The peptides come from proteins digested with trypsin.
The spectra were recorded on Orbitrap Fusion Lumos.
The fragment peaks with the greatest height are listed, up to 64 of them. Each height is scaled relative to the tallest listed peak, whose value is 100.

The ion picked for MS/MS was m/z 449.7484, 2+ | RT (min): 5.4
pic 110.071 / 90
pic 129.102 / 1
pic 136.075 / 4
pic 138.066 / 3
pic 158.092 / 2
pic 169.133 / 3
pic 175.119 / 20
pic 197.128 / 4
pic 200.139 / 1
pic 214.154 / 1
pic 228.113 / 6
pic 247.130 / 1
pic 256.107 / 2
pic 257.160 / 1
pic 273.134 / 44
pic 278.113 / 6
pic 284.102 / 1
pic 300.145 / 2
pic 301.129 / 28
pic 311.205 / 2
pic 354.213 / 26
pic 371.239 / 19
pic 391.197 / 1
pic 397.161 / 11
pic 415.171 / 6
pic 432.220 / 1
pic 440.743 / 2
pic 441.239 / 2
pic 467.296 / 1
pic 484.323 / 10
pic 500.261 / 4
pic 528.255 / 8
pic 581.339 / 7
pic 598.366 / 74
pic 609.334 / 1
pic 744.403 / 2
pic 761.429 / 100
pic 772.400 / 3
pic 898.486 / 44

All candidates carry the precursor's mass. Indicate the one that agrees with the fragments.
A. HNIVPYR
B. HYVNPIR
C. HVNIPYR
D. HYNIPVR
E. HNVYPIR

It is D, HYNIPVR. Matched b and y ions: 2 for A, 4 for B, 2 for C, 8 for D and 2 for E.

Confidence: very high
Peaks accounted for:
175.119  y1
371.239  y3
484.323  y4
598.366  y5
761.429  y6
301.129  b2
415.171  b3
528.255  b4
158.092  y1-NH3
257.160  y2-NH3
354.213  y3-NH3
467.296  y4-NH3
581.339  y5-NH3
744.403  y6-NH3
397.161  b3-H2O
273.134  a2
500.261  a4
440.743  precursor-H2O^2+
898.486  precursor
169.133  internal-PV-CO
197.128  internal-PV
278.113  internal-YN
391.197  internal-YNI
110.071  imm(H)
136.075  imm(Y)